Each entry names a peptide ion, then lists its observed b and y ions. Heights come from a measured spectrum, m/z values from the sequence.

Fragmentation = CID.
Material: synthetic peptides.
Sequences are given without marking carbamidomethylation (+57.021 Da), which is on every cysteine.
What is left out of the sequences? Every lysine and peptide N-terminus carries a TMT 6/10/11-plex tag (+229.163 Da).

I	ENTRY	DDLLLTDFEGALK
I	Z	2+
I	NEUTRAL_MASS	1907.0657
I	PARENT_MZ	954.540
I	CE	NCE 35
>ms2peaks
893.529 100 = y6
460.224 86 = b2
1015.551 80 = b7
686.392 73 = b4
1109.604 55 = y8
799.476 52 = b5
573.308 45 = b3
617.418 44 = y4
1222.688 41 = y9
376.276 34 = y1
1008.556 28 = y7
1448.856 24 = y11
1291.662 22 = b9
489.360 19 = y2
900.524 17 = b6
1335.772 17 = y10
345.197 15 = b1
746.461 15 = y5
1419.720 13 = b11
1162.619 11 = b8
1532.805 10 = b12
560.397 7 = y3
1563.883 7 = y12
1348.683 6 = b10
555.306 2 = y8++
668.390 2 = y10++
782.445 2 = y12++
447.268 1 = y6++
END

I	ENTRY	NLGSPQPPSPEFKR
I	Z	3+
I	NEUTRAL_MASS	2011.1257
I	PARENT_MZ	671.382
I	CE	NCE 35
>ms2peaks
593.843 100 = y8++
826.462 92 = b6
601.351 64 = b4
778.425 44 = y12++
706.398 35 = y10++
1186.678 32 = y8
919.514 31 = b13++
834.967 30 = y13++
344.213 23 = b1
1089.625 21 = y7
514.319 17 = b3
905.541 17 = y5
457.297 16 = b2
453.274 14 = y5++
340.226 11 = y3++
545.316 10 = y7++
749.914 9 = y11++
496.790 6 = y6++
992.573 6 = y6
657.872 5 = y9++
679.445 5 = y3
808.488 4 = y4
404.748 3 = y4++
532.377 3 = y2
698.403 3 = b5
1107.600 3 = b9
1333.695 2 = b11
1411.790 2 = y10
END

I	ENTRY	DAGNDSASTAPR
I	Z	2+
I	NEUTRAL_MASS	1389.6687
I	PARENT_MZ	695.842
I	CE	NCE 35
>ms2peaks
689.358 100 = y7
1046.486 41 = y11
702.326 39 = b5
345.197 35 = b1
587.299 18 = b4
1119.512 16 = b10
975.449 12 = y10
444.257 11 = y4
416.234 10 = b2
602.326 9 = y6
473.256 8 = b3
804.385 8 = y8
1216.564 8 = b11
860.395 7 = b7
1048.474 7 = b9
531.289 6 = y5
918.428 6 = y9
272.172 5 = y2
523.747 5 = y11++
947.427 5 = b8
343.209 4 = y3
789.358 4 = b6
459.717 2 = y9++
488.228 2 = y10++
END

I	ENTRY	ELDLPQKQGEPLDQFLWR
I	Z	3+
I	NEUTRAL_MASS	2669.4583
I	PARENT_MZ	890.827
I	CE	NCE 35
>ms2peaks
587.324 100 = b3
749.409 86 = y5
1042.578 72 = y15++
961.535 66 = b13++
798.953 57 = b10++
1074.573 44 = y8
700.408 28 = b4
986.036 24 = y14++
1156.634 24 = y17++
1248.681 22 = b17++
1155.641 20 = b16++
1099.099 19 = b15++
705.922 15 = b8++
1100.092 14 = y16++
873.480 13 = y12++
1025.565 13 = b14++
1260.637 13 = y10
641.892 12 = b7++
359.213 10 = b1
734.432 10 = b9++
847.480 9 = b11++
864.436 9 = y6
472.297 8 = b2
904.022 7 = b12++
925.519 5 = b6
621.351 4 = y4
937.510 4 = y13++
977.520 4 = y7
1203.616 4 = y9
1388.696 4 = y11
474.282 3 = y3
489.264 3 = y7++
1596.900 3 = b10
361.198 2 = y2
797.461 2 = b5
602.311 1 = y9++
1282.777 1 = b7
1745.954 1 = y12
END